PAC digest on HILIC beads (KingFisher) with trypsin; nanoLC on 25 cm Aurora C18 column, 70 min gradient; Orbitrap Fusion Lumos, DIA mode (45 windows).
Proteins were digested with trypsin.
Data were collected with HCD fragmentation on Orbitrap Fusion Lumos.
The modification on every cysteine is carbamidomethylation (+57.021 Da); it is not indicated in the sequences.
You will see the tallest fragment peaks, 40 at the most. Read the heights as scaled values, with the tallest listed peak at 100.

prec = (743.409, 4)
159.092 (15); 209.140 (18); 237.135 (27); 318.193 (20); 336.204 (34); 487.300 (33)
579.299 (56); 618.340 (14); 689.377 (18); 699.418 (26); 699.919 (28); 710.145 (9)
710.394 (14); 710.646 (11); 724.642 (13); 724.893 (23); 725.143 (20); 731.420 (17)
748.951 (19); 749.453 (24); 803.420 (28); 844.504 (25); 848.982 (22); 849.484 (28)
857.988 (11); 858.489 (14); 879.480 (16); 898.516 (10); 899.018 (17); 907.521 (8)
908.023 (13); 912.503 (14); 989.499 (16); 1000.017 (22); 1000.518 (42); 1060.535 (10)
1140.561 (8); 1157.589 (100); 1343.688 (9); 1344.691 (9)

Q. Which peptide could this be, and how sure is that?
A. HVVPLANLKPVTQVMSVPAWNAMPSRK
ID confidence: 99%
Alternatives: none found

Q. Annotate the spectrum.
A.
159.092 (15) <Imm-W>; 209.140 (18) <a2>; 237.135 (27) <b2>; 318.193 (20) <b3-H2O>; 336.204 (34) <b3>; 487.300 (33) <y4>
579.299 (56) <y10++>; 618.340 (14) <y5>; 689.377 (18) <y6>; 699.418 (26) <b13++>; 699.919 (28) <b13++ M+1>; 710.145 (9) <?>
710.394 (14) <?>; 710.646 (11) <?>; 724.642 (13) <?>; 724.893 (23) <?>; 725.143 (20) <?>; 731.420 (17) <b7>
748.951 (19) <b14++>; 749.453 (24) <b14++ M+1>; 803.420 (28) <y7>; 844.504 (25) <b8>; 848.982 (22) <b16-H2O++>; 849.484 (28) <b16-H2O++ M+1>
857.988 (11) <b16++>; 858.489 (14) <b16++ M+1>; 879.480 (16) <?>; 898.516 (10) <b17-H2O++>; 899.018 (17) <b17-H2O++ M+1>; 907.521 (8) <b17++>
908.023 (13) <b17++ M+1>; 912.503 (14) <?>; 989.499 (16) <y8>; 1000.017 (22) <y18++>; 1000.518 (42) <y18++ M+1>; 1060.535 (10) <y9>
1140.561 (8) <y10-NH3>; 1157.589 (100) <y10>; 1343.688 (9) <y12>; 1344.691 (9) <y12 M+1>

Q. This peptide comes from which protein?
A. UDP-N-acetylglucosamine transferase subunit ALG13 (ALG13, Q9NP73, Homo sapiens), residues 535 to 561.

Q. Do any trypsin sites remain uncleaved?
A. 1, namely after R26.